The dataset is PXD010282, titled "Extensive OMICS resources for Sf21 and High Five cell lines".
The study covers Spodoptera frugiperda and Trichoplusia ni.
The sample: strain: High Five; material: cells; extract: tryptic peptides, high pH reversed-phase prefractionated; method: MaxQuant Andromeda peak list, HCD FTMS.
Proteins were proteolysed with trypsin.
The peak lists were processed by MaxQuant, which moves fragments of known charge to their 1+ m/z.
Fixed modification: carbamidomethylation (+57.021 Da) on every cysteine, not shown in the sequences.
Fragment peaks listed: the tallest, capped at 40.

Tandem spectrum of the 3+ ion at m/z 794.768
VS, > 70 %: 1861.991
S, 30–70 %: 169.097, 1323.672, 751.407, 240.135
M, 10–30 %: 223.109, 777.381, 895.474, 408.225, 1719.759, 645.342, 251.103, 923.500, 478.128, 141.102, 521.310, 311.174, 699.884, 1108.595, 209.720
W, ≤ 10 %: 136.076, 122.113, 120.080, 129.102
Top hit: PAAPALPINTLTNNVHLINNER 90%
Mods: none | Theoretical neutral mass: 2381.2815 Da | Matched intensity: 64% | Backbone bonds with an ion: 8 of 21 | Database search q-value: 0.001 | From protein: Uncharacterized protein LOC113495778 isoform X1 (LOC113495778, A0A7E5VQE5) | Residues the ladder does not order: P1-A2, P4-A5, P7-L11, T12-N13, N14-V15, H16-L17, I18-R22
Matched peaks: 141.102 = a2, 169.097 = b2, 240.135 = b3, 311.174 = int(AAPA), 408.225 = b5, 521.310 = b6, 645.342 = y5, 895.474 = y7, 1108.595 = y9, 1323.672 = y11, 1861.991 = y16